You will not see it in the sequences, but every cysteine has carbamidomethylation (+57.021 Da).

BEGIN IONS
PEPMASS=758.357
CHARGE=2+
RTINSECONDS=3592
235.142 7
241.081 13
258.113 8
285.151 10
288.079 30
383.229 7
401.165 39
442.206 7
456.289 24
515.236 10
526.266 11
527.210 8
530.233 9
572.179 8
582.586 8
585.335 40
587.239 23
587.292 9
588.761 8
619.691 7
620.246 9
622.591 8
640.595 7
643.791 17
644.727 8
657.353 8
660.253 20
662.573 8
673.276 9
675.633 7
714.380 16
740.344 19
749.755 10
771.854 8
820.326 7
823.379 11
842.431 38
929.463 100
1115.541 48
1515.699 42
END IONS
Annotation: 456.289 y4; 585.335 y5 +E; 714.380 y6 +E; 842.431 y7 +Q; 929.463 y8 +S; 1115.541 y9 +W; 288.079 b3 +DDG; 401.165 b4 +L; 587.239 b5 +W; 1515.699 parent
Proposed peptides:
  DDGLWSQEEPAIR (0.99)
Chemical formula: C65H98N18O24
Monoisotopic mass: 1514.7001 Da
Explained intensity: 58%
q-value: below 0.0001
Measured neutral mass: 1514.699 Da
Order not shown by the fragments: D1-G3, P10-R13

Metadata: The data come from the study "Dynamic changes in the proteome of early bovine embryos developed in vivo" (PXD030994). The sample comes from Bos taurus. Embryo pools lysed, reduced, alkylated and Trypsin/LysC digested with PreOmics iST kit; one embryo-equivalent (~300 ng) on Aurora C18 nanoLC column, 120 min gradient, timsTOF Pro DDA-PASEF; spectral counting quantification. Peptides were produced with trypsin as the protease. The experiment used timsTOF Pro as its mass spectrometer.